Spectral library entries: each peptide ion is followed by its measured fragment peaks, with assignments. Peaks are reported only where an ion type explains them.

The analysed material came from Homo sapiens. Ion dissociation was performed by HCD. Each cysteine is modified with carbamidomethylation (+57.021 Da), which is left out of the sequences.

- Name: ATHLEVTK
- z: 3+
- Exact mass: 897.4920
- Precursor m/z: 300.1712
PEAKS
110.071 = 25 imm. H,
129.102 = 57 y1-H2O,
130.086 = 35 y1-NH3,
147.113 = 46 y1,
201.123 = 4 VT internal,
211.119 = 10 TH-CO internal,
215.139 = 12 LE-CO internal,
221.103 = 10 TH-H2O internal,
230.150 = 17 y2-H2O,
239.114 = 86 TH internal,
243.134 = 13 LE internal,
248.160 = 53 y2,
251.150 = 12 HL internal,
310.151 = 17 b3,
334.188 = 3 THL-H2O internal,
347.228 = 29 y3,
352.198 = 29 THL internal,
354.706 = 7 y6-H2O(2+),
362.183 = 8 HLE-H2O internal,
363.709 = 70 y6(2+),
380.194 = 7 HLE internal,
405.228 = 20 b4-H2O,
414.234 = 100 y7(2+),
423.232 = 8 b4,
458.261 = 16 y4-H2O,
476.270 = 20 y4,
481.240 = 28 THLE internal,
552.281 = 11 b5,
571.345 = 7 y5-H2O,
589.355 = 93 y5
//
Estimated confidence: near certain, 99%

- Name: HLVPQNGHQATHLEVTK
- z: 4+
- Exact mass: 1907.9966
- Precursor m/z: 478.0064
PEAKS
110.071 = 100 imm. H,
129.102 = 46 y1-H2O,
130.086 = 25 y1-NH3,
147.113 = 25 y1,
201.123 = 8 VT internal,
223.155 = 40 a2,
226.118 = 14 PQ internal,
230.149 = 7 y2-H2O,
248.160 = 23 y2,
251.150 = 70 b2,
332.208 = 38 b3-H2O,
347.228 = 18 y3,
350.218 = 65 b3,
363.710 = 8 y6(2+),
388.541 = 8 y10(3+),
440.890 = 16 b12(3+),
458.263 = 9 y4-H2O,
473.751 = 27 precursor-NH3(4+),
474.001 = 38 precursor-NH3(4+) iso1,
476.271 = 24 y4,
504.779 = 11 y9-H2O(2+),
505.270 = 14 y9-NH3(2+),
506.257 = 11 b9(2+),
520.603 = 39 y14(3+),
520.936 = 55 y14(3+) iso1,
521.599 = 39 b14(3+),
541.780 = 11 b10(2+),
554.622 = 9 b15(3+),
582.307 = 17 y10(2+),
583.294 = 12 b11-H2O(2+),
589.356 = 24 y5,
592.300 = 15 b11(2+),
610.827 = 11 y11(2+),
651.824 = 8 b12-H2O(2+),
652.324 = 9 b12-NH3(2+),
659.323 = 8 y12-NH3(2+),
660.828 = 11 b12(2+),
667.848 = 16 y12(2+),
726.413 = 8 y6,
771.891 = 8 y14-NH3(2+),
780.400 = 19 y14(2+),
898.496 = 9 y8
//
Estimated confidence: near certain, 99%

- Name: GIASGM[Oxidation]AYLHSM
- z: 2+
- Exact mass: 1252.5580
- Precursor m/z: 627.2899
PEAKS
110.072 = 21 imm. H,
131.082 = 5 AS-CO internal,
136.076 = 3 imm. Y,
141.066 = 3 AS-H2O internal,
143.119 = 100 a2,
150.060 = 6 y1,
159.077 = 11 AS internal,
171.114 = 52 b2,
185.130 = 3 IA internal,
205.066 = 5 GM[Oxidation] internal,
219.081 = 3 y2-H2O,
223.157 = 4 LH-CO internal,
225.100 = 13 HS internal,
237.092 = 12 y2,
242.151 = 12 b3,
251.152 = 17 LH internal,
338.185 = 4 LHS internal,
356.141 = 31 y3-H2O,
363.136 = 5 ASGM[Oxidation] internal,
374.152 = 48 y3,
414.217 = 9 YLH internal,
469.228 = 13 y4-H2O,
485.254 = 7 AYLH internal,
487.236 = 16 y4,
501.246 = 4 YLHS internal,
632.287 = 7 y5-H2O,
650.300 = 17 y5,
703.326 = 9 y6-H2O,
721.339 = 22 y6,
804.379 = 3 y7-CH4SO,
861.396 = 7 y8-CH4SO,
862.412 = 3 b9-H2O,
868.375 = 4 y7,
907.386 = 3 y8-H2O,
925.398 = 9 y8,
948.432 = 10 y9-CH4SO,
1012.436 = 10 y9,
1019.463 = 8 y10-CH4SO,
1083.467 = 8 y10
//
Estimated confidence: near certain, 99%